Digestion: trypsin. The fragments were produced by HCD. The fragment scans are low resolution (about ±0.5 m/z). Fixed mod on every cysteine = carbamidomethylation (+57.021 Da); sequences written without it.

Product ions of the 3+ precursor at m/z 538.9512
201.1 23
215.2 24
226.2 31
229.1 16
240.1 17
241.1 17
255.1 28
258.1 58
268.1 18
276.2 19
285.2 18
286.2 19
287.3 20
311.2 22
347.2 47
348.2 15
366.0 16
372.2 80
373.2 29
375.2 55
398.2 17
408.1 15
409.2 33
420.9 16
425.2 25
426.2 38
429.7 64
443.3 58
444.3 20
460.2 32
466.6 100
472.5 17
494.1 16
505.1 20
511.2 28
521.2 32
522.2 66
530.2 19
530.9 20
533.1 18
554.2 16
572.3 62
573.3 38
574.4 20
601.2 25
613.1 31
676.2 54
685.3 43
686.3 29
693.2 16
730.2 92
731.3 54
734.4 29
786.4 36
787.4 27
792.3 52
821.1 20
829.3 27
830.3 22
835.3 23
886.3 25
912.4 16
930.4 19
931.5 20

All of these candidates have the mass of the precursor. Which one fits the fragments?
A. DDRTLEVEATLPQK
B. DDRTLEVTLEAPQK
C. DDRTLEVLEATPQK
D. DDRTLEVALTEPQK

Answer: B (DDRTLEVTLEAPQK).

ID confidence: 0.99
Identified fragments: 372.2 y_3; 443.3 y_4; 572.3 y_5; 685.3 y_6; 786.4 y_7; 601.2 b_5; 730.2 b_6; 930.4 b_8; 522.2 b_9(2+); 425.2 y_4-18; 554.2 y_5-18; 912.4 b_8-18; 533.1 parent-18(3+); 373.2 y_3 isotope; 444.3 y_4 isotope; 731.3 b_6 isotope